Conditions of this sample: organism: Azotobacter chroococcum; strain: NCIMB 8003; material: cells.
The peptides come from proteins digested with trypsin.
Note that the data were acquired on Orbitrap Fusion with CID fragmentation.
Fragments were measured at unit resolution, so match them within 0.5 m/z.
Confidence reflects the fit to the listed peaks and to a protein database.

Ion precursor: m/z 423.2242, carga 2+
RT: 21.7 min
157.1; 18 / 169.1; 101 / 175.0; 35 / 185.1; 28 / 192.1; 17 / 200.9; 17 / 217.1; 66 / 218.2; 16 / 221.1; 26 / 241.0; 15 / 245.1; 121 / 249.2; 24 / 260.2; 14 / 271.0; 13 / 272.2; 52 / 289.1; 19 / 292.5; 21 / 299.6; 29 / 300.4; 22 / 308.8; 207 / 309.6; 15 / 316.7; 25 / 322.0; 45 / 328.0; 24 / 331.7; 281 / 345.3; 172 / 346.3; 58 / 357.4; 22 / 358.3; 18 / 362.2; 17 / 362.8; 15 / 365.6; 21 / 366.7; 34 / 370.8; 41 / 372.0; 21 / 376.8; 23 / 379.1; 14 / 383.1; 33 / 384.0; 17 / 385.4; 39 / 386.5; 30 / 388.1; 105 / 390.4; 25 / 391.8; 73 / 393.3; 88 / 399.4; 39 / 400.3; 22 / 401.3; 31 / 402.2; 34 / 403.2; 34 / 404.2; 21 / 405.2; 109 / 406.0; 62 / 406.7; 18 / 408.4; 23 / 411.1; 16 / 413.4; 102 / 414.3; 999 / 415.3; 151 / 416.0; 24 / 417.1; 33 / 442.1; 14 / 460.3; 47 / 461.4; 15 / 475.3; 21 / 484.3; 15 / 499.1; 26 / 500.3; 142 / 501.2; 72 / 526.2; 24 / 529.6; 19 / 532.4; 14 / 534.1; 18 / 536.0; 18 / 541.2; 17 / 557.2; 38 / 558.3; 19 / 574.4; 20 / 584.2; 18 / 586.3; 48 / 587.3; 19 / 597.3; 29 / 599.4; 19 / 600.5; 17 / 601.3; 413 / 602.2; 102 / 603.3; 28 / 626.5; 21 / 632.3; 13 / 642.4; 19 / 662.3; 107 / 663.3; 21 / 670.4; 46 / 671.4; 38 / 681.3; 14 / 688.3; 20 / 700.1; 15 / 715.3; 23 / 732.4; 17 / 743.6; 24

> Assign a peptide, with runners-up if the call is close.
LMTNNPR
Certainty: confident

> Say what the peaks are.
175.0  y1
217.1  a2
245.1  b2
272.2  y2
414.3  prec-H2O^2+
500.3  y4
557.2  b5-NH3
558.3  b5-NH3 M+1
601.3  y5
602.2  y5 M+1
715.3  y6-NH3

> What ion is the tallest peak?
At m/z 414.3 the ion is prec-H2O^2+, which denotes the whole peptide after loss of water.

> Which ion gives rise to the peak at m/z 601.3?
The ion y5 accounts for m/z 601.3: the last 5 residues (TNNPR), charge 1+.

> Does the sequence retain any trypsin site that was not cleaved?
It has none.

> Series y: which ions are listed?
y1, y2, y4 and y5.